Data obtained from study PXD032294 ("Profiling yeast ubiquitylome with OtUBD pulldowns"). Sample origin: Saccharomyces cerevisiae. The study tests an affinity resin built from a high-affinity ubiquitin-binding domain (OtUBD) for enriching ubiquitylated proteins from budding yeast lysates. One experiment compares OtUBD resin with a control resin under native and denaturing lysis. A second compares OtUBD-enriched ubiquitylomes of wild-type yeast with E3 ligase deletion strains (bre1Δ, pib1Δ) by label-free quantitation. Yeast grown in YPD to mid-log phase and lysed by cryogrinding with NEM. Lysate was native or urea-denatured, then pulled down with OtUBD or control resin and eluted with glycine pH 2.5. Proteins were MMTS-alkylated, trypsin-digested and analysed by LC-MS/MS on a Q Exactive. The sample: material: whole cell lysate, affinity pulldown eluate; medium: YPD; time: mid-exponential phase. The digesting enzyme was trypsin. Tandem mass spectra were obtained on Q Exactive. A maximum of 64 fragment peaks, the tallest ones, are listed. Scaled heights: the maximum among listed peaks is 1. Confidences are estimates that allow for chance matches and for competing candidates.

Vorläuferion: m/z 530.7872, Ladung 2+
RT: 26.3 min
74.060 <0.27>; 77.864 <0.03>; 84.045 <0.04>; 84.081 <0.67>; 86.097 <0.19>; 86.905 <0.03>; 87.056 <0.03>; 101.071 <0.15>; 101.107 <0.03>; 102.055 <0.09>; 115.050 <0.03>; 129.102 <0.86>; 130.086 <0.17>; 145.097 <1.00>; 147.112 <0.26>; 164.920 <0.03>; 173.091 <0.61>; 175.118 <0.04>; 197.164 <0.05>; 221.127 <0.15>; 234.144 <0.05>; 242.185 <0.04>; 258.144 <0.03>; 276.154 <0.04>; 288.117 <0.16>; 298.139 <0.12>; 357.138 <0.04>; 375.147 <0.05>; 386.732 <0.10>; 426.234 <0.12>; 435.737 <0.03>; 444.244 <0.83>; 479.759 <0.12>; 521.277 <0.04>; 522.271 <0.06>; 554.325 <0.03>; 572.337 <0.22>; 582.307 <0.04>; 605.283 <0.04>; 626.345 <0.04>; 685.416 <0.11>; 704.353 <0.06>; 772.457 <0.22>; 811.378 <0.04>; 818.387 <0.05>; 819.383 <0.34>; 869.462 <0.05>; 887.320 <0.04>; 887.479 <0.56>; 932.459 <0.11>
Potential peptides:
1. KIDVNEQSK (probable)
Modifications: none | Formula: C44H77N13O17 | Calculated mass: 1059.5560 Da | Explained intensity: 37% | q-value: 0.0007 | Protein: Multifunctional tryptophan biosynthesis protein (TRP3, P00937) | Location: 225-233 | Measured neutral mass: 1059.560 Da | Order not fixed by the main ion series: N5-Q7
Labelled peaks:
84.045 → imm E-H2O
84.081 → imm K-NH3
86.097 → imm L/I
87.056 → imm N
101.071 → imm Q
101.107 → a1
102.055 → imm E
129.102 → y1-H2O
130.086 → y1-NH3
147.112 → y1
234.144 → y2
242.185 → b2
522.271 → precursor-NH3(2+)
605.283 → y5
704.353 → y6
819.383 → y7
932.459 → y8
Looks chimeric with: TADSIKPAEK, charge 2, m/z 530.29; its peaks: b2 173.091, y2 276.154, b3 288.117, b4 375.147, y4 444.244, y5 572.337, y6 685.416, y7 772.457, y8 887.479